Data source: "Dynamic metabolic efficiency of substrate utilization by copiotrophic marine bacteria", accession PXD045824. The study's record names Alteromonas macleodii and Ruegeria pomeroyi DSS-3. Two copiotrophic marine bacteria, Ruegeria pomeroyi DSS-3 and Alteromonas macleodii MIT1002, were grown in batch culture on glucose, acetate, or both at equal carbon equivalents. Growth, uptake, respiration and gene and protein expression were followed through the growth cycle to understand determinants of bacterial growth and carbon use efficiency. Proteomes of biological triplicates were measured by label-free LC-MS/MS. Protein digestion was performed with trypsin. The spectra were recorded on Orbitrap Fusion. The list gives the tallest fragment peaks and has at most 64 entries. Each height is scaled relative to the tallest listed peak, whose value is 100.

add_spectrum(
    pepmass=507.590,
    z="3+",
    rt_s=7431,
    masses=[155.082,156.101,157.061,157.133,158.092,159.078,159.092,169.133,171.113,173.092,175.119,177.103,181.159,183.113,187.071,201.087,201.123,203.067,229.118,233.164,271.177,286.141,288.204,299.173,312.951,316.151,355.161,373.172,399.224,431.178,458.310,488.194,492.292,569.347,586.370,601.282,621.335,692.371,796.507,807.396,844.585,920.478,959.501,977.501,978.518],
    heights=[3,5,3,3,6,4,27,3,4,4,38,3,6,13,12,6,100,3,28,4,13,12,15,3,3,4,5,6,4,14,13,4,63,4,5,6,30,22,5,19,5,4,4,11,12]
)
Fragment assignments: 175.119 = y1 | 288.204 = y2 | 492.292 = y4 | 621.335 = y5 | 692.371 = y6 | 807.396 = y7 | 920.478 = y8 | 977.501 = y9 | 229.118 = b2 | 316.151 = b3 | 431.178 = b4 | 601.282 = b6 | 158.092 = y1-NH3 | 271.177 = y2-NH3 | 959.501 = y9-H2O | 201.123 = a2 | 171.113 = internal LG | 173.092 = internal AE-CO | 187.071 = internal DA | 201.087 = internal AE | 203.067 = internal SD | 286.141 = internal DLG | 373.172 = internal SDLG | 399.224 = internal DLGL
First choice: DISDLGLDAEGFLR - firm
PTMs: none | Formula: C66H105N17O24 | Calculated mass: 1519.7518 Da | Matched intensity: 76% | Cleavages seen: 11 of 13 | From protein: 2`,3`-cyclic-nucleotide 2`-phosphodiesterase, putative (SPO3542, Q5LMM1) | Protein positions: 605-618 | Organism: Ruegeria pomeroyi | Neutral mass: 1519.748 Da